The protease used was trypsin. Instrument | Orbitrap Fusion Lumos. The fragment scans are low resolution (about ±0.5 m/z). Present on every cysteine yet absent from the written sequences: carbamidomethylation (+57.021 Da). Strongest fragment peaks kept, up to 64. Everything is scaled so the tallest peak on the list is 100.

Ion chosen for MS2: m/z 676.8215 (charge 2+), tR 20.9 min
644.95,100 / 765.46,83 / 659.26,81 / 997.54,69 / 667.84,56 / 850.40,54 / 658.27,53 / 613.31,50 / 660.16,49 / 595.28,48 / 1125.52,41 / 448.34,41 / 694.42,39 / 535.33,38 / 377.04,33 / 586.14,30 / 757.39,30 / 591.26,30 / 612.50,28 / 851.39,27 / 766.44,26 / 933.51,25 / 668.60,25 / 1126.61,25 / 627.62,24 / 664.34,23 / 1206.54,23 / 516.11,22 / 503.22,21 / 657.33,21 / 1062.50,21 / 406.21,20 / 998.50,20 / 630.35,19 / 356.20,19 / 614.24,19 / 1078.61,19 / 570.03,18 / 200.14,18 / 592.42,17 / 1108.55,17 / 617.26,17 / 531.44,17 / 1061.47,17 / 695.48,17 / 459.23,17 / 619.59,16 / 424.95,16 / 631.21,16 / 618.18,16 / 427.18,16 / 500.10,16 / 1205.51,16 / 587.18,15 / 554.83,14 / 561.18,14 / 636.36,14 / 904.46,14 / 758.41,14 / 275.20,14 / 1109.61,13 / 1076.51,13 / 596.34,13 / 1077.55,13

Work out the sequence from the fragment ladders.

A neutral mass of 1351.628 Da follows from the precursor at m/z 676.8215 with charge 2+.

The y-ion series, read from the C-terminus, with a start of 19.018 (water plus a proton):
y2 275.20: +256.18 = possibly K/Q + K/Q
y3 406.21: +131.01 = M
y4 535.33: +129.12 = E
y5 664.34: +129.01 = E
y6 850.40: +186.06 = W
y7 997.54: +147.14 = possibly F, or M(+15.99)
y8 1125.52: +127.98 = K/Q
From the last y ion to the intact peptide (MH+): 227.12 = maybe A + R, or K/Q + V, or L/I + N; order not shown

The b-ion series, read from the N-terminus, with a start of 1.007 (one proton):
b? 356.20: +355.19 = a stretch of undetermined residues
b? 503.22: +147.02 = possibly F, or M(+15.99)
b? 1078.61: +575.39 = a stretch of undetermined residues
b? 1206.54: +127.93 = K/Q
The gap from the last b ion to the whole peptide (MH+, less water) is 128.09, which corresponds to K/Q

What the steps support is [227.12 Da](K/Q)[147.02 Da]WEEM(K/Q)(K/Q); they leave the rest open.

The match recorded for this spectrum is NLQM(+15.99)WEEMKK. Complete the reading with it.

NL weighs 227.127, for the gap of 227.12.
M(+15.99) weighs 147.035, for the gap of 147.02.
The peptide's calculated mass is 1351.626 Da.

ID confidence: very high, 99%
Ions assigned: a2 = 200.14, y2 = 275.20, b3 = 356.20, y3 = 406.21, b4 = 503.22, y4 = 535.33, y5 = 664.34, parent-H2O^2+ = 667.84, y6 = 850.40, y6 M+1 = 851.39, y7 = 997.54, y7 M+1 = 998.50, b8-NH3 = 1061.47, b8 = 1078.61, y8-NH3 = 1108.55, y8-NH3 M+1 = 1109.61, y8 = 1125.52, y8 M+1 = 1126.61, b9 = 1206.54